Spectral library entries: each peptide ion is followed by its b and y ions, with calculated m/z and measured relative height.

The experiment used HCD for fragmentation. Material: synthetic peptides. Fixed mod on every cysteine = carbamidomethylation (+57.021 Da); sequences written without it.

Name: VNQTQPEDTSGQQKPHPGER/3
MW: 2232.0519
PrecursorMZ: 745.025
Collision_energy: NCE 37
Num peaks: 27
175.119 15 y1
214.119 22 b2
304.162 2 y2
342.177 14 b3
346.677 3 y6^2+
361.183 4 y3
443.225 6 b4
458.236 77 y4
567.294 5 y10^2+
571.283 3 b5
595.295 10 y5
610.810 4 y11^2+
661.334 21 y12^2+
692.347 100 y6
718.847 14 y13^2+
783.369 9 y14^2+
820.442 17 y7
831.895 89 y15^2+
888.419 7 b16^2+
946.448 9 y17^2+
948.501 11 y8
1076.560 5 y9
1133.581 13 y10
1220.613 9 y11
1321.661 7 y12
1436.688 5 y13
1662.783 6 y15

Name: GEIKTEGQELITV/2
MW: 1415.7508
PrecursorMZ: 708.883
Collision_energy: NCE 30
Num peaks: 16
118.086 5 y1
187.071 10 b2
219.134 100 y2
300.155 7 b3
332.218 5 y3
422.214 5 b8^2+
428.250 3 b4
486.735 30 b9^2+
543.277 9 b10^2+
650.343 15 b12^2+
658.341 9 b6
715.362 3 b7
843.421 15 b8
972.463 61 b9
1085.547 53 b10
1198.631 24 b11

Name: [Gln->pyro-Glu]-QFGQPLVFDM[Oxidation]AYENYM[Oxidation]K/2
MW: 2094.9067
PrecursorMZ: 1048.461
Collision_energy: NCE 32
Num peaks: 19
147.113 7 y1
259.108 24 b2
294.148 10 y2
316.129 9 b3
444.188 100 b4
457.212 10 y3
541.241 34 b5
571.254 18 y4
654.325 22 b6
700.297 14 y5
753.393 4 b7
826.870 7 y13^2+
863.360 9 y6
934.398 7 y7
1081.433 5 y8
1196.460 10 y9
1343.528 20 y10
1442.597 10 y11
1652.734 7 y13

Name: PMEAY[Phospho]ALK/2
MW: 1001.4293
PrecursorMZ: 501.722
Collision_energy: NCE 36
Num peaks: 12
147.113 64 y1
229.101 44 b2
260.197 35 y2
331.234 34 y3
358.143 30 b3
429.180 23 b4
574.264 33 y4
645.301 61 y5
672.210 23 b5
743.247 17 b6
774.343 40 y6
905.384 100 y7

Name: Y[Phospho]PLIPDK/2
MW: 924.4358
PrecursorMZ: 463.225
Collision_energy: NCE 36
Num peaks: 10
147.113 21 y1
262.140 24 y2
341.090 25 b2
341.710 15 y6^2+
359.193 100 y3
454.174 7 b3
472.277 19 y4
567.258 2 b4
585.361 7 y5
682.413 3 y6